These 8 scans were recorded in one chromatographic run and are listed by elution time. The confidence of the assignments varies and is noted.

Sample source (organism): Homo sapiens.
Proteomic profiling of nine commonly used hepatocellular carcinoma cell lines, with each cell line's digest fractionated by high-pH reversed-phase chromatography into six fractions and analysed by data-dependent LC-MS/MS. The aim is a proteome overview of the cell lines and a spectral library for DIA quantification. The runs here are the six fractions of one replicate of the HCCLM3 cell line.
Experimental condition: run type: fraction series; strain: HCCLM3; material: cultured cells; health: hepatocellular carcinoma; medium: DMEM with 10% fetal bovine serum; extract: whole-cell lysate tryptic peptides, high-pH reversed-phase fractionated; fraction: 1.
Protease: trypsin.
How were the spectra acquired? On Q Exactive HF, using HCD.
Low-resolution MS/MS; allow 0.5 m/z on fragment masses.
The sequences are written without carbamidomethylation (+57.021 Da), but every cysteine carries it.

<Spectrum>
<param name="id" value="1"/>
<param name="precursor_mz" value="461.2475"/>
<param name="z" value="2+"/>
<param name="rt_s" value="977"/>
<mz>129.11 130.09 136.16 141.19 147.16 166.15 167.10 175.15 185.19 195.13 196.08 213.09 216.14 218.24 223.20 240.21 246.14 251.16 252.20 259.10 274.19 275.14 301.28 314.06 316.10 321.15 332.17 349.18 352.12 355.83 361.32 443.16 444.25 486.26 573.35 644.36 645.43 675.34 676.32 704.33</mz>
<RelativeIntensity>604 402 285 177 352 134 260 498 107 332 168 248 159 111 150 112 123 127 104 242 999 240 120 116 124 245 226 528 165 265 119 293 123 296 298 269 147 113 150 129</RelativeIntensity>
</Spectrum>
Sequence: KFRDEAR, 80%
Peak labels: 175.15 is y1, 246.14 is y2, 274.19 is b4^2, 676.32 is b5, 259.10 is b2-17

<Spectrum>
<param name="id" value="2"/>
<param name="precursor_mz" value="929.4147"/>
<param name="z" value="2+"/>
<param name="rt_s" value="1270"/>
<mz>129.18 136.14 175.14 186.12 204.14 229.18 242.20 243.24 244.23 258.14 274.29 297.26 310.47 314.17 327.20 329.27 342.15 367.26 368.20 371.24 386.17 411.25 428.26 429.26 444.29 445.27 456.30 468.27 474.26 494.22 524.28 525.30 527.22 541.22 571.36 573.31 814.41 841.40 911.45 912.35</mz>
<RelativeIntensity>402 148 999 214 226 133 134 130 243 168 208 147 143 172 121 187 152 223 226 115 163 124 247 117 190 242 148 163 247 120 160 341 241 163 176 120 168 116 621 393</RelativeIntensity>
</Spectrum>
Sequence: KTGVAGEDMQDNSGTYGK, 90%
Modified residues: none | Mass error: -3.3 ppm | Share of listed intensity explained: 28% | Order taken from the database: K1-V4, A5-M9, D11-S13, G17-K18
Peak labels: 204.14 is y2, 367.26 is y3, 468.27 is y4, 525.30 is y5, 841.40 is y8, 386.17 is b4, 445.27 is b9^2, 129.18 is y1-18, 186.12 is y2-18, 368.20 is b4-18, 136.14 is imm Y

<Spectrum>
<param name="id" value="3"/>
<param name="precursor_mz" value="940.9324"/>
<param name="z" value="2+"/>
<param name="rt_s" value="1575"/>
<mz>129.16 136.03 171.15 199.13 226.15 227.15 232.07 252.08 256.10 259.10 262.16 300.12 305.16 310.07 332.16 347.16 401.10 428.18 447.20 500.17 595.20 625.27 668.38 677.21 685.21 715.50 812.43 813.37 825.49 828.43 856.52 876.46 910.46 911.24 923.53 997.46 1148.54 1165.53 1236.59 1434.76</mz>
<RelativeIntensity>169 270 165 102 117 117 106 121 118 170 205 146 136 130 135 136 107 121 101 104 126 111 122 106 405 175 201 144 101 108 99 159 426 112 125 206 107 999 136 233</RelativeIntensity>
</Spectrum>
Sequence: STEEPTAPASPQPPNDSR, 90%
Modified residues: none | Mass error: -2.4 ppm | Share of listed intensity explained: 49% | Order taken from the database: S1-E4, P5-T6, P8-A9, P11-Q12, P13-D16, S17-R18
Peak labels: 262.16 is y2, 685.21 is y6, 910.46 is y8, 997.46 is y9, 1165.53 is y11, 1236.59 is y12, 1434.76 is y14, 447.20 is b4, 668.38 is y6-17, 1148.54 is y11-17, 171.15 is b2-18, 300.12 is b3-18, 813.37 is b8 or y7

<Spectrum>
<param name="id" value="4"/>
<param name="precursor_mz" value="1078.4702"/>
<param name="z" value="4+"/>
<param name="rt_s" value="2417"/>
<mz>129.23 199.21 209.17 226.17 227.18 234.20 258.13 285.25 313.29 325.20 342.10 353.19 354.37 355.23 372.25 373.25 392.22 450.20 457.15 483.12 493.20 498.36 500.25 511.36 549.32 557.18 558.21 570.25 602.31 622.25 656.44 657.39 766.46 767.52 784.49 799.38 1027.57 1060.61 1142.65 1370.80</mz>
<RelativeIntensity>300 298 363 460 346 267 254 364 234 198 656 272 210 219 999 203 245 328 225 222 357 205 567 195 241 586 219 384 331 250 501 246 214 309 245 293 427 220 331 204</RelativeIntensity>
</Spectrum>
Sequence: EPGSGTESDTSPDFHNQENEPSQEDPEDLDGSVQGVKPQK, 90%
Modified residues: none | Mass error: -2.9 ppm | Share of listed intensity explained: 43% | Order taken from the database: E1-E27, D28-L29, G31-V33, G35-V36, P38-K40
Peak labels: 372.25 is y3, 500.25 is y4, 656.44 is y6, 784.49 is y7, 1027.57 is y10, 1142.65 is y11, 1370.80 is y13, 258.13 is y2-17, 355.23 is y3-17, 766.46 is y7-18, 209.17 is b2-18, 353.19 is b4-18, 199.21 is a2, 799.38 is y22^3 or y15^2, 373.25 is y3+i, 657.39 is y6+i

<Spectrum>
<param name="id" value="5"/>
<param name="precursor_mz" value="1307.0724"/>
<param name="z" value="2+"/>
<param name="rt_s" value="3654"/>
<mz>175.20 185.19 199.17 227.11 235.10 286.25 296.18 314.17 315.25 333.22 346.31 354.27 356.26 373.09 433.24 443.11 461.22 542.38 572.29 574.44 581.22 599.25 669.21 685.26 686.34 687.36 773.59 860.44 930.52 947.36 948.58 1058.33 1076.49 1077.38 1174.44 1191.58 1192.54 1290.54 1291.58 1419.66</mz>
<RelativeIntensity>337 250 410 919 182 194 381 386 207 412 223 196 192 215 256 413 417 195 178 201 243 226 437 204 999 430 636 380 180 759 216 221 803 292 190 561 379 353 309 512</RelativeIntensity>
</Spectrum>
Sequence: ESSSPESFITEEVDESSSPQQGTR, 90%
Modified residues: none | Mass error: -2.3 ppm | Share of listed intensity explained: 63% | Order taken from the database: E1-E11, P19-Q20, G22-T23
Peak labels: 175.20 is y1, 333.22 is y3, 461.22 is y4, 686.34 is y6, 773.59 is y7, 860.44 is y8, 947.36 is y9, 1076.49 is y10, 1191.58 is y11, 1290.54 is y12, 1419.66 is y13, 572.29 is y5-17, 930.52 is y9-17, 1174.44 is y11-17, 199.17 is b2-18, 286.25 is b3-18, 373.09 is b4-18, 599.25 is b6-18, 687.36 is y6+i, 1077.38 is y10+i, 1192.54 is y11+i, 1291.58 is y12+i

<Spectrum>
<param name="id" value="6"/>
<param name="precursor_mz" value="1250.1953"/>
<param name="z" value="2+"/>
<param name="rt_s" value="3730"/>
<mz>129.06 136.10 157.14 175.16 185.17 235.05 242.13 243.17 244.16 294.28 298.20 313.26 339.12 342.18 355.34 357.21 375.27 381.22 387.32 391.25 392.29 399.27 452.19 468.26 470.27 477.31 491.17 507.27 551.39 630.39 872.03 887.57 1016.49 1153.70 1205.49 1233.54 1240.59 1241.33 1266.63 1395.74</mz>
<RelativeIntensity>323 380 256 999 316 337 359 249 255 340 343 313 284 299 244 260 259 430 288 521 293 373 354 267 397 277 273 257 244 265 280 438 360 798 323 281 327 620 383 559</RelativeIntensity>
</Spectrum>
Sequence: ALLTAVTSPHIEIHEGTILQTVR, 99%
Modified residues: none | Mass error: -3.8 ppm | Share of listed intensity explained: 55% | Order taken from the database: A1-L2, V6-S8, P9-I11, G16-Q20, T21-V22
Peak labels: 175.16 is y1, 375.27 is y3, 887.57 is y8, 1016.49 is y9, 1153.70 is y10, 1266.63 is y11, 1395.74 is y12, 872.03 is y15^2, 185.17 is b2, 298.20 is b3, 399.27 is b4, 470.27 is b5, 1233.54 is b12, 357.21 is y3-18, 381.22 is b4-18, 452.19 is b5-18, 551.39 is b6-18, 157.14 is a2 or y1-18, 1241.33 is parent-18^2

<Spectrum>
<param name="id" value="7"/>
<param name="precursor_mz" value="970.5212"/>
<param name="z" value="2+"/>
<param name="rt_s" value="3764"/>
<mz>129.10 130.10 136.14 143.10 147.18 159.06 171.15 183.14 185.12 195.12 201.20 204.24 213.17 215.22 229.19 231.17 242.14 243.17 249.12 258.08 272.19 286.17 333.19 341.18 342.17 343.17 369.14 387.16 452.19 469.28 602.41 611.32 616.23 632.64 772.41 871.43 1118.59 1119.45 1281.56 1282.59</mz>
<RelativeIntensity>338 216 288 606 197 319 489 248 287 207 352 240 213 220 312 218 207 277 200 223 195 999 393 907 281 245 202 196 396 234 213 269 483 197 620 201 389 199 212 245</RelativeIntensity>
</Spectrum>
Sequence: ELISGHGFAQNQLVIWK, 70%
Peak labels: 147.18 is y1, 333.19 is y2, 243.17 is b2, 1282.59 is b12, 129.10 is y1-18, 215.22 is a2, 159.06 is imm W

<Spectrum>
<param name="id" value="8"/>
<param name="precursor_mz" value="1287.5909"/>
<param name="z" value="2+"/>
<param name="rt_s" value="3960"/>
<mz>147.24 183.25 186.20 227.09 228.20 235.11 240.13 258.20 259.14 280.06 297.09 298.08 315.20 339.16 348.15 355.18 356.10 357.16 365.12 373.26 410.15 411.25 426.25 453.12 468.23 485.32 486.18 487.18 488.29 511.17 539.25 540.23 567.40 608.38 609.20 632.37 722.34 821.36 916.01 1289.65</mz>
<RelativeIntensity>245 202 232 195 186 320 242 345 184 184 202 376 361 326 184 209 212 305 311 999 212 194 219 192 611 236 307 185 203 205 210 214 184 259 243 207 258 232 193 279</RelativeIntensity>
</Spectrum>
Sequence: QGELEEEDENLPIQEVSFDPEK, 90%
Modified residues: none | Mass error: +0.6 ppm | Share of listed intensity explained: 42% | Order taken from the database: Q1-G2, L4-E15, S17-F18, P20-E21
Peak labels: 147.24 is y1, 373.26 is y3, 488.29 is y4, 722.34 is y6, 821.36 is y7, 186.20 is b2, 315.20 is b3, 258.20 is y2-18, 355.18 is y3-18, 356.10 is y3-17, 297.09 is b3-18, 298.08 is b3-17, 410.15 is b4-18, 539.25 is b5-18, 540.23 is b5-17